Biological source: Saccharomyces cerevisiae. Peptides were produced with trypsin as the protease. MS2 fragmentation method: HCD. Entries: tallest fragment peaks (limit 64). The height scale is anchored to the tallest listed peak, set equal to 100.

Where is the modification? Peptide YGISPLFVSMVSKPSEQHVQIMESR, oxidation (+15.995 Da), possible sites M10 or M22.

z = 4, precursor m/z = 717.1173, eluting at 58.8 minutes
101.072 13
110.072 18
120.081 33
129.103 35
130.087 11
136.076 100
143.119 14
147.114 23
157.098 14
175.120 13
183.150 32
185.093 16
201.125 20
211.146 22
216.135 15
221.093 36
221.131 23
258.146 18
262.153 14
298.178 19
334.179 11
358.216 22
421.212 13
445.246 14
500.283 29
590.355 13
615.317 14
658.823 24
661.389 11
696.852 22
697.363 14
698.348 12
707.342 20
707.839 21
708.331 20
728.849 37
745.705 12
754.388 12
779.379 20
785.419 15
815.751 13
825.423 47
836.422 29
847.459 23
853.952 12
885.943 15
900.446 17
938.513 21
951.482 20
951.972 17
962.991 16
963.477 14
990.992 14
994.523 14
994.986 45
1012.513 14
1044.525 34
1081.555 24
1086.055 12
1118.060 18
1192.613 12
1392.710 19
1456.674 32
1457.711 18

M22 bears the modification, and the peptide is YGISPLFVSMVSKPSEQHVQIM(+15.99)ESR. Ion evidence (y12^2 at 728.849, y14^2 at 836.422 and y12 at 1456.674) fits M22, not M10.

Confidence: 99%
Matched peaks: 175.120 = y1, 262.153 = y2, 779.379 = y6, 1456.674 = y12, 728.849 = y12^2, 836.422 = y14^2, 885.943 = y15^2, 951.482 = y16^2, 994.986 = y17^2, 1044.525 = y18^2, 1118.060 = y19^2, 745.705 = y19^3, 815.751 = y21^3, 221.093 = b2, 334.179 = b3, 421.212 = b4, 994.523 = b18^2, 696.852 = y12-64^2, 853.952 = y15-64^2, 962.991 = y17-64^2, 1086.055 = y19-64^2, 1392.710 = b13-17, 157.098 = internal SP-28, 183.150 = internal PL-28, 185.093 = internal SP, 201.125 = internal IS, 211.146 = internal PL, 216.135 = internal SK, 258.146 = internal GIS, 298.178 = internal ISP, 358.216 = internal PLF, 445.246 = internal SPLF, 101.072 = Q immonium, 110.072 = H immonium, 120.081 = F immonium, 136.076 = Y immonium
Further peaks fit a co-eluting peptide: NERPSIGALQSFDAALATGTK, charge 3, m/z 716.38; its peaks: 147.114 = y1, 590.355 = y6, 661.389 = y7, 697.363 = b6, 754.388 = b7, 825.423 = b8, 847.459 = y9, 938.513 = b9, 1081.555 = y11